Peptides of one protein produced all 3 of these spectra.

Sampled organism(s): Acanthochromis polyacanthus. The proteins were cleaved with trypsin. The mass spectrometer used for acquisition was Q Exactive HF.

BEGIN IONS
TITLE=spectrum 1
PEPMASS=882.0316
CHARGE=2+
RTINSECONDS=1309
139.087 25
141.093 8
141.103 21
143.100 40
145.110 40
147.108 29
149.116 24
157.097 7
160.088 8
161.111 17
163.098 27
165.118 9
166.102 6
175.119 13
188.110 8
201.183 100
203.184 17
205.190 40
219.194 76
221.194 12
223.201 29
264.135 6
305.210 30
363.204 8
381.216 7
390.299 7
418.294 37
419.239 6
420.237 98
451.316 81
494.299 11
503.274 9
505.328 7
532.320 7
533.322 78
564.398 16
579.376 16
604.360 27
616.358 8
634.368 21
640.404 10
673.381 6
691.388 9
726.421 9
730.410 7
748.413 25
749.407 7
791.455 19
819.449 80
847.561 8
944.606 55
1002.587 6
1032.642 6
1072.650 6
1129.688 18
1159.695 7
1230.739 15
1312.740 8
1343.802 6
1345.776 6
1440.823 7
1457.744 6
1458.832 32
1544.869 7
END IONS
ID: [iTRAQ8plex]-DIASGAPPSVIK[iTRAQ8plex] (prob. 0.99)
Ion assignments: y1 (451.316), y2 (564.398), y5 (847.561), y6 (944.606), y8 (1072.650), y9 (1159.695), y10 (1230.739), y11 (1343.802), b1 (420.237), b2 (533.322), b3 (604.360), b4 (691.388), b5 (748.413), b6 (819.449), b11 (1312.740), b4-H2O (673.381), b5-H2O (730.410), a2 (505.328), a6 (791.455), int(PPSVI) (494.299), whole tag (305.210)

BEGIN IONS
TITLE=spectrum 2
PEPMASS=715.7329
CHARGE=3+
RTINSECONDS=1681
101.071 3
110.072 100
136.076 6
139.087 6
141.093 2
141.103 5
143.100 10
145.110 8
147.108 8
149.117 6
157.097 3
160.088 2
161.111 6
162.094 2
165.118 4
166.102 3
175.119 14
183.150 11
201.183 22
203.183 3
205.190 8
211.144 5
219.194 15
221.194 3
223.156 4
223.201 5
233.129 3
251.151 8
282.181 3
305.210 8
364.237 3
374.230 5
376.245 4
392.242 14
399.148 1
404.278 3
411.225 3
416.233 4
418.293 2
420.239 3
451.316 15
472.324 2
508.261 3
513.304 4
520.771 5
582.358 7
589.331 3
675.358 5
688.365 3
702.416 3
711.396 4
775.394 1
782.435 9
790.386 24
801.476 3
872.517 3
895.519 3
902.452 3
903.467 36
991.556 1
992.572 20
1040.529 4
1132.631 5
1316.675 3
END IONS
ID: [iTRAQ8plex]-SPADDLHLPIAEMK[iTRAQ8plex] (prob. 0.99)
Ion assignments: y1 (451.316), y2 (582.358), y3 (711.396), y4 (782.435), y5 (895.519), y6 (992.572), b1 (392.242), b4 (675.358), b5 (790.386), b6 (903.467), b7 (1040.529), b7²⁺ (520.771), int(LP-CO) (183.150), int(LP) (211.144), int(LH-CO) (223.156), int(LH) (251.151), int(PIA) (282.181), int(PADD) (399.148), int(PIAE) (411.225), H immonium (110.072), whole tag (305.210)

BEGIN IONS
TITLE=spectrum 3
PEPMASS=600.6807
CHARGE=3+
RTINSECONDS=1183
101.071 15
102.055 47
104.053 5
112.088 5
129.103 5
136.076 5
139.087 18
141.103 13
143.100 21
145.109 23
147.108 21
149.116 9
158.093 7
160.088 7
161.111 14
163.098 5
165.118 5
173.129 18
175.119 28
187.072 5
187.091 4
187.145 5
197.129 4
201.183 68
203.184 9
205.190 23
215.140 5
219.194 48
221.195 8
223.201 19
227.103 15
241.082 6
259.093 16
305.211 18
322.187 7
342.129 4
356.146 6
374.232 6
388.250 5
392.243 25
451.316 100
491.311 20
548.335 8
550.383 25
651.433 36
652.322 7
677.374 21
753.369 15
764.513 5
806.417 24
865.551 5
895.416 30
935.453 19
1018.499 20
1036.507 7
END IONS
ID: [iTRAQ8plex]-SVGEEETLTVK[iTRAQ8plex] (prob. 0.99)
Ion assignments: y1 (451.316), y2 (550.383), y3 (651.433), y4 (764.513), y5 (865.551), b1 (392.243), b2 (491.311), b3 (548.335), b4 (677.374), b5 (806.417), b6 (935.453), b7 (1036.507), b7-H2O (1018.499), E immonium (102.055), whole tag (305.211)

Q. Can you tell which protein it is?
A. Microtubule-associated protein 1Ab (A0A3Q1EYE7).